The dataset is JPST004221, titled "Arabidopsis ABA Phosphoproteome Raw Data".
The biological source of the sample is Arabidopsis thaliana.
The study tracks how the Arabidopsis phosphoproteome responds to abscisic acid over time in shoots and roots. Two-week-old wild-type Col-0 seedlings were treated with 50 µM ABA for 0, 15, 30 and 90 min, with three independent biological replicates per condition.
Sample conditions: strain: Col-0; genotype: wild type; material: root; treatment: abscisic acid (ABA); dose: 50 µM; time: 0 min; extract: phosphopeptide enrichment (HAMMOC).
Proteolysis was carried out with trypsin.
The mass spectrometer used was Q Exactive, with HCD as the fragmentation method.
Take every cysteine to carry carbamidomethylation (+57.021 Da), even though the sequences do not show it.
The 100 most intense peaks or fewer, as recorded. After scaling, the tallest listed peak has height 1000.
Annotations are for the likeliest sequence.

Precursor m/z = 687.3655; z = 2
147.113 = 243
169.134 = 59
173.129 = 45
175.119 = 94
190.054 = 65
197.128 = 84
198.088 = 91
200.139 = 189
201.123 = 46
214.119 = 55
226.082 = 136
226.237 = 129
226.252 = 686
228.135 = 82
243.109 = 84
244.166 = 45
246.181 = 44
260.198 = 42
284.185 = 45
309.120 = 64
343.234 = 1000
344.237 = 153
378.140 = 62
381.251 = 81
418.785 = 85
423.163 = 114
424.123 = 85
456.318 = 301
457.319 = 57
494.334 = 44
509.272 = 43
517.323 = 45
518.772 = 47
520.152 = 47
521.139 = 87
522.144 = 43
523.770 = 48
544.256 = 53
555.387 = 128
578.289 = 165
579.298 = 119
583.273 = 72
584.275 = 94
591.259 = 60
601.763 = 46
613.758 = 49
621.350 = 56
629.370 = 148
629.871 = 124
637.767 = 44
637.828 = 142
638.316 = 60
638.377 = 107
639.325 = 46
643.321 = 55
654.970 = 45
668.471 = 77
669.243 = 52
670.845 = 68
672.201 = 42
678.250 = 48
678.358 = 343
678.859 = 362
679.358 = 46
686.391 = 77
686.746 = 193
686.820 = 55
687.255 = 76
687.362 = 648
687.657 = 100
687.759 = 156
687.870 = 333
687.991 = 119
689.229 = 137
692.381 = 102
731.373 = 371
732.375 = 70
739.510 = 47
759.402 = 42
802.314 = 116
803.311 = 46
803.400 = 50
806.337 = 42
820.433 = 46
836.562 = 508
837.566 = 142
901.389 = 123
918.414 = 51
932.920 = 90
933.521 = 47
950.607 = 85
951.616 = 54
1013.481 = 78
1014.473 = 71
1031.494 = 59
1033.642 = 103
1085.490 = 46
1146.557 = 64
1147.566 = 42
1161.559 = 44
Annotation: y(3) at 343.234; precursor^2 at 687.362; y(8) at 836.562; precursor-NH3^2 at 678.859; precursor-H2O^2 at 678.358; precursor^2 13C at 687.870; y(4) at 456.318; y(1) at 147.113; y(3) 13C at 344.237; y(8) 13C at 837.566; b(6)-NH3 at 689.229; b(2)-NH3 at 226.082; y(5) at 555.387; b(8)-NH3 at 901.389; b(7)-NH3 at 802.314; precursor-H3PO4^2 at 638.377; y(10)-H3PO4 at 1033.642; b(4)-NH3 at 521.139; b(3) at 424.123; y(8)^2 at 418.785; y(9) at 950.607; b(2) at 243.109; PV internal at 197.128; PALV internal at 381.251; b(9)-H2O at 1013.481; y(6) at 668.471; b(9) at 1031.494; PV-CO internal at 169.134; y(4) 13C at 457.319; y(9) 13C at 951.616; b(8) at 918.414; y(7) at 739.510; b(9)-H3PO4 at 933.521; b(4)-H2O at 520.152; b(8)-H3PO4 at 820.433; precursor-NH3^2 13C at 679.358; b(7)-NH3 13C at 803.311; y(10)-H3PO4^2 at 517.323; y(2) at 246.181; PALVI internal at 494.334; b(4)-NH3 13C at 522.144
Call: QNT[Phospho]NPALVIPVK
Confidence: near certain, 99%
PTMs: phosphorylation on T3
Chemical formula: C58H101N16O20P
Error: +3.5 ppm
Explained intensity: 54%
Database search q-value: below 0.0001
Stretches of unproven order: Q1-N2